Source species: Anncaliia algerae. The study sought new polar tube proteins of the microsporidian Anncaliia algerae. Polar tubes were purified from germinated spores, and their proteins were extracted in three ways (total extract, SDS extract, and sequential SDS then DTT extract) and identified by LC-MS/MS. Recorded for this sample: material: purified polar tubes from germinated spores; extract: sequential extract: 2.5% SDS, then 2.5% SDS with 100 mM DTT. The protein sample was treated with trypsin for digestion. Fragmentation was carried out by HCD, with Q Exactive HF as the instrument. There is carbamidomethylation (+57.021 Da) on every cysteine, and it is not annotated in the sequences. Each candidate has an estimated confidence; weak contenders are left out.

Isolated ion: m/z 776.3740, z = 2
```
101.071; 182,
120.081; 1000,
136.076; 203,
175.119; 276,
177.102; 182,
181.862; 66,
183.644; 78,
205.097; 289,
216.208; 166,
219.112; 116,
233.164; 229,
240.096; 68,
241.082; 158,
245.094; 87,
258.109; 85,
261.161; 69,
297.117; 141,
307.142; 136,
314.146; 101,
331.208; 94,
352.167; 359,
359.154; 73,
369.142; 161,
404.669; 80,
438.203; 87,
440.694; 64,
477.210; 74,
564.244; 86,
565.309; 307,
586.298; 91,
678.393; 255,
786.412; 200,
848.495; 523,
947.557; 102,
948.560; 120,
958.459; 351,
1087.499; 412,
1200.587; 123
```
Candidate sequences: {"GFFIEGDSIFYTR": "99%"}
Mods: none
Elemental formula: C74H102N16O21
Theoretical neutral mass: 1550.7405 Da
Error: -4.6 ppm
Source protein: Coatomer WD associated region domain-containing protein (H312_03026, A0A059EY12)
Species: Anncaliia algerae
Order not shown by the fragments: G1-F2, G6-D7, S8-I9, F10-T12
Peak identities: imm(F) = 120.081, y9 = 1087.499, b3 = 352.167, y8 = 958.459, b2 = 205.097, y1 = 175.119, internal FI-28 = 233.164, imm(Y) = 136.076, y6 = 786.412, a2 = 177.102, y10 = 1200.587, y4 = 586.298, internal FI = 261.161